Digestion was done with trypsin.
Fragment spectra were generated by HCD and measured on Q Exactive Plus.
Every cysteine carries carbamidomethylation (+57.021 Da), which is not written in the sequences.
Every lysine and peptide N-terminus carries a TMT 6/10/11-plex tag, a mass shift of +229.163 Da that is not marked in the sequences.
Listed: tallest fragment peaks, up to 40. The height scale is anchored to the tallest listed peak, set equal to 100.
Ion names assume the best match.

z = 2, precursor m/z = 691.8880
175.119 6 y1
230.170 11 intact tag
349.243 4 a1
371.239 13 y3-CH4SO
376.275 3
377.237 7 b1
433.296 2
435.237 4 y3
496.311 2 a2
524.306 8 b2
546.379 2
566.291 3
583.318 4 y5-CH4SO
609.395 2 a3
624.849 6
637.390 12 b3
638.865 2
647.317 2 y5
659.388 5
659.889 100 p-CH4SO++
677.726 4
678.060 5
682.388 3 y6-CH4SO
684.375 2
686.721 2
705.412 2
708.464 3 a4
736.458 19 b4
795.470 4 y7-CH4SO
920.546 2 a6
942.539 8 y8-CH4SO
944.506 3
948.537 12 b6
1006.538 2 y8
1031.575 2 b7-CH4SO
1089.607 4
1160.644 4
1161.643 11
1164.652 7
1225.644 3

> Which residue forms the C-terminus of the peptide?
Arginine, R.

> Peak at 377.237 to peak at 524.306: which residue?
The gap comes to 147.069. The residue that fits is phenylalanine (F), residue mass 147.068.

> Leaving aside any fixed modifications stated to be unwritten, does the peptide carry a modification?
Yes, the peptide carries oxidation on M7.

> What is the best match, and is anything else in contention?
FFIVPDM(ox)LR - 99%

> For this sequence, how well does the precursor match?
-1.2 ppm, based on a calculated m/z of 691.8888.

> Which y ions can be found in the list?
y1, y3, y5 and y8.

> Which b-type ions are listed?
b1, b2, b3, b4 and b6.

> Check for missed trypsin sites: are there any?
No, none.